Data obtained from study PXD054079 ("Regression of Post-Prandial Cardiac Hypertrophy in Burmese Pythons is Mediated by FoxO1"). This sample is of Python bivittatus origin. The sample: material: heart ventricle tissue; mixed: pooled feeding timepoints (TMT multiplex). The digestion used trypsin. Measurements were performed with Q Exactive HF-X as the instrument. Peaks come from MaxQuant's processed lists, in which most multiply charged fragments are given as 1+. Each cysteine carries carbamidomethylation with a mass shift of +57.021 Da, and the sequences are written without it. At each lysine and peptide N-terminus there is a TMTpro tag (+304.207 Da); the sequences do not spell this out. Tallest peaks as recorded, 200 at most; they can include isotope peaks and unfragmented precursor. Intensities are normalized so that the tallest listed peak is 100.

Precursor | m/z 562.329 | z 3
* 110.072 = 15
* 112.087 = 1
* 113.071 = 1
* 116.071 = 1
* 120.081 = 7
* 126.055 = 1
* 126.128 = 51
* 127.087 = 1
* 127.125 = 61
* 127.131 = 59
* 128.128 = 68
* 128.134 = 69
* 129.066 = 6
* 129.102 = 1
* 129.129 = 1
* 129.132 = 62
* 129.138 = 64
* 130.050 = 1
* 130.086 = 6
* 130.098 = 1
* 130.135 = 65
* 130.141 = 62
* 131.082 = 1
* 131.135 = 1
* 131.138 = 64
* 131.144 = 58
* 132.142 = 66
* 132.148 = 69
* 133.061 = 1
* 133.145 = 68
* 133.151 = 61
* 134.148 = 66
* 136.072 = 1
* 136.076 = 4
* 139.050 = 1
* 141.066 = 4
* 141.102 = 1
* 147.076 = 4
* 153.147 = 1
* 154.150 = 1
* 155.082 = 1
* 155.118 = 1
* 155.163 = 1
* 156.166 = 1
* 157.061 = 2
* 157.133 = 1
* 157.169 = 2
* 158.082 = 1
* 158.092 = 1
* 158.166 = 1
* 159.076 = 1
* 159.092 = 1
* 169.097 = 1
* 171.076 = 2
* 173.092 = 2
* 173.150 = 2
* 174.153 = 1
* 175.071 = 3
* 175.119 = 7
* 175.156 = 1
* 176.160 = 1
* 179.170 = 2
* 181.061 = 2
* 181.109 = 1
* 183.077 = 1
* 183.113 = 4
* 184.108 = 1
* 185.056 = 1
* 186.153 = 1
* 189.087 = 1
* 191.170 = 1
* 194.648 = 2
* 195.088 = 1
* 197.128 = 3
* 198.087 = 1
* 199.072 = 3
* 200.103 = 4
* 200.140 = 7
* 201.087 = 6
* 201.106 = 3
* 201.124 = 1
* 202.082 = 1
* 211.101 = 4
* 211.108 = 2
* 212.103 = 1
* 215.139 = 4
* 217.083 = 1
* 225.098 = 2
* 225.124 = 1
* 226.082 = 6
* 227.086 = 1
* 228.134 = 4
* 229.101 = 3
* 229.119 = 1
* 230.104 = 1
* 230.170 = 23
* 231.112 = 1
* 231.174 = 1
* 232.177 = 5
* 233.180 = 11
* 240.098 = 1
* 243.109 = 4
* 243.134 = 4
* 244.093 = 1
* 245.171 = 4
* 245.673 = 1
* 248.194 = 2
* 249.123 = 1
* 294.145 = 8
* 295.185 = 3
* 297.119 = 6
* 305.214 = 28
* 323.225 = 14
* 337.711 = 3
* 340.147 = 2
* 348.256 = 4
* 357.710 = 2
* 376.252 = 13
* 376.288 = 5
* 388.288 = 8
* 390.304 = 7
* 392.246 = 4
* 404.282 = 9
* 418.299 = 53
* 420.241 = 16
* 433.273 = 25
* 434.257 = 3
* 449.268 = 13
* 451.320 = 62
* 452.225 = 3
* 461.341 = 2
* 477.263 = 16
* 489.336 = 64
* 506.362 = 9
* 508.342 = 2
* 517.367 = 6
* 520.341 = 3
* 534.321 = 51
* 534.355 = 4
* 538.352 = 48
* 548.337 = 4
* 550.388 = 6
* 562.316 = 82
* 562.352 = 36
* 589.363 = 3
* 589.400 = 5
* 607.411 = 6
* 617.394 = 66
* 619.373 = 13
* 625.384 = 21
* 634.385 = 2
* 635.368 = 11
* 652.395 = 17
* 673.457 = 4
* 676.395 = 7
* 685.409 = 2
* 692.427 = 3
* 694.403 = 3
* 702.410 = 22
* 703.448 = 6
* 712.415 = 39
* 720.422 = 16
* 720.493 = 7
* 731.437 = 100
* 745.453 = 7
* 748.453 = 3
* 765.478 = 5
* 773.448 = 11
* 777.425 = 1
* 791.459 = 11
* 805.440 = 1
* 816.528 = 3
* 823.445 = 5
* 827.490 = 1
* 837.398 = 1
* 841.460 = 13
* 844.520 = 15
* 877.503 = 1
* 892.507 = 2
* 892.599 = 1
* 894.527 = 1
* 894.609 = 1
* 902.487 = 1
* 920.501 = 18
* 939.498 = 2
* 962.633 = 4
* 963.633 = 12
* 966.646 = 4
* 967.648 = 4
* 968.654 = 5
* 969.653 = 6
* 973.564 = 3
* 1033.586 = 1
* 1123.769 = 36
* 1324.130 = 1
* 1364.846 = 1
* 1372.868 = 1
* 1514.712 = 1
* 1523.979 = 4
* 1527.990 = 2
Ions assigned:
y1 +K	451.320
y2 +S	538.352
y3 +S	625.384
y4 +S	712.415
y5 +E	841.460
b1 +L	418.299
b2 +A	489.336
b3 +Q	617.394
b4 +N	731.437
b5 +L	844.520
b6 +E	973.564
y2-H2O	520.341
y4-H2O	694.403
y5-H2O	823.445
b5-NH3	827.490
a1	390.304
a2	461.341
a3	589.400
a5	816.528
int. SS-CO	147.076
int. SS-H2O	157.061
int. SS	175.071
int. ES-CO	189.087
int. ES-H2O	199.072
int. AQ	200.103
int. NL-CO	200.140
int. LE-CO	215.139
int. ES	217.083
int. LE-H2O	225.124
int. NL	228.134
int. QN	243.109
int. LE	243.134
intact tag	305.214
tag reporter	126.128
tag reporter	127.125
tag reporter	127.131
tag reporter	128.128
tag reporter	128.134
tag reporter	129.129
tag reporter	129.132
tag reporter	129.138
tag reporter	130.135
tag reporter	130.141
tag reporter	131.135
tag reporter	131.138
tag reporter	131.144
tag reporter	132.142
tag reporter	132.148
tag reporter	133.145
tag reporter	133.151
tag reporter	134.148
Possible identities:
1. LAQNLESSSK 0.99
Elemental formula: C60[13C]14H127N15[15N]4O24 | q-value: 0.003